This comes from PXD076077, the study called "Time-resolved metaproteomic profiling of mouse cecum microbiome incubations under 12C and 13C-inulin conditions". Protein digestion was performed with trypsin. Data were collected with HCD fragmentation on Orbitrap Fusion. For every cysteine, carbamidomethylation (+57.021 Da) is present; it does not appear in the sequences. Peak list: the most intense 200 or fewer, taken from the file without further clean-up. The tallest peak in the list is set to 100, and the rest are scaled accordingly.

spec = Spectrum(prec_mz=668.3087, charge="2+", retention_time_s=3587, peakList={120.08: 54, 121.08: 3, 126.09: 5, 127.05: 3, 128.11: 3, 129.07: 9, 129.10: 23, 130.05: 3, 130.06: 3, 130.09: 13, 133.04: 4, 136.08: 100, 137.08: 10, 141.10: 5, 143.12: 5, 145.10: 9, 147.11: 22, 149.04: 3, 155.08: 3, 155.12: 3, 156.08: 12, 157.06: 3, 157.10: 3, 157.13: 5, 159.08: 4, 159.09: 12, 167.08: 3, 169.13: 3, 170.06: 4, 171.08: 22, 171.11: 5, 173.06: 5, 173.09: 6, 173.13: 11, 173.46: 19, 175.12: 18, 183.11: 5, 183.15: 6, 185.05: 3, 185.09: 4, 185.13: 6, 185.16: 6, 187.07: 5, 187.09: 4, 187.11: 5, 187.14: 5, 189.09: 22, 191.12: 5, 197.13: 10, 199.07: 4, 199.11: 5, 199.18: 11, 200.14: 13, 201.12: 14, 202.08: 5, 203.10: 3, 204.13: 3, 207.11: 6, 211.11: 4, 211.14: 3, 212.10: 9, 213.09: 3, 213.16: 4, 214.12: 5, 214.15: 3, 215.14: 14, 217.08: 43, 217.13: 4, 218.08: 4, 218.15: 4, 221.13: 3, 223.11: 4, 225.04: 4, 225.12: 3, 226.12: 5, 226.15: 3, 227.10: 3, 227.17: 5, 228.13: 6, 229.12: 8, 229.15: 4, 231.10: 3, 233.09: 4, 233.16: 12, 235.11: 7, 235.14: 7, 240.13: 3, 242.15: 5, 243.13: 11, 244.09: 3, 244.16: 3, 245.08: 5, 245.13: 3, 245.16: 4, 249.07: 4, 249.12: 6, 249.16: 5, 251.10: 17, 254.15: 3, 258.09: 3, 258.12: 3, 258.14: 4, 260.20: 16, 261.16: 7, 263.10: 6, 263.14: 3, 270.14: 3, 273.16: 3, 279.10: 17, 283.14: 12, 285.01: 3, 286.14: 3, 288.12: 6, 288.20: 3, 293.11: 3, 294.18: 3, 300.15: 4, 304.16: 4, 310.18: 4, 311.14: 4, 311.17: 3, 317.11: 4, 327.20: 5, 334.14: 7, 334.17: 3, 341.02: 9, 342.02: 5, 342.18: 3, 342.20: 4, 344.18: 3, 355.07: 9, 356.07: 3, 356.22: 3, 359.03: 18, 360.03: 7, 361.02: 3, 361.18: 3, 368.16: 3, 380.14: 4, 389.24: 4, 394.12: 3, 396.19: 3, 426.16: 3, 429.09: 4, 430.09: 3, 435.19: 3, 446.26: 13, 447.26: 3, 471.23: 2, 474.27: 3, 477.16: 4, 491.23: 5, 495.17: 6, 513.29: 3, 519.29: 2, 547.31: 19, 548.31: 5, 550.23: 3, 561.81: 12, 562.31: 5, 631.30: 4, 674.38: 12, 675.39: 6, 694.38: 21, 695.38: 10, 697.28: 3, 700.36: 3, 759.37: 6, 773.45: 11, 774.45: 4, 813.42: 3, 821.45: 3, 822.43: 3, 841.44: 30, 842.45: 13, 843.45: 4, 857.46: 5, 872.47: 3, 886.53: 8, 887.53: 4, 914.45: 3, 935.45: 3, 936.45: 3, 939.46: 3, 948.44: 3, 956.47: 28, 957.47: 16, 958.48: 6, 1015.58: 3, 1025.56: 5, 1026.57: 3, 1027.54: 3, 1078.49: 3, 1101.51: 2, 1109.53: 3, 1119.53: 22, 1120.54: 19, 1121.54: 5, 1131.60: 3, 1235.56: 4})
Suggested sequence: TDYDFFTGELK
ID confidence: 99%
Formula: C62H86N12O21
Monoisotopic mass: 1334.6030 Da
Precursor error: -0.2 ppm
Matched intensity: 40%
Backbone bonds with an ion: 9 of 10
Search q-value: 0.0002
Observed mass: 1334.603 Da
Order not shown by the fragments: T1-D2
Annotation: 120.08 imm F | 121.08 imm F isotope | 129.10 y1-H2O | 130.09 y1-NH3 | 136.08 imm Y | 137.08 imm Y isotope | 147.11 y1 | 189.09 a2 | 199.07 b2-H2O | 217.08 b2 | 218.08 b2 isotope | 260.20 y2 | 288.12 int(TGE) | 300.15 int(GEL) | 380.14 b3 | 389.24 y3 | 394.12 int(DYD) | 396.19 int(FFT) | 426.16 int(YDF) | 435.19 int(FTGE) | 446.26 y4 | 447.26 y4 isotope | 477.16 b4-H2O | 495.17 b4 | 547.31 y5 | 548.31 y5 isotope | 694.38 y6 | 695.38 y6 isotope | 841.44 y7 | 842.45 y7 isotope | 843.45 y7 2nd isotope | 956.47 y8 | 957.47 y8 isotope | 958.48 y8 2nd isotope | 1101.51 y9-H2O | 1119.53 y9 | 1120.54 y9 isotope | 1121.54 y9 2nd isotope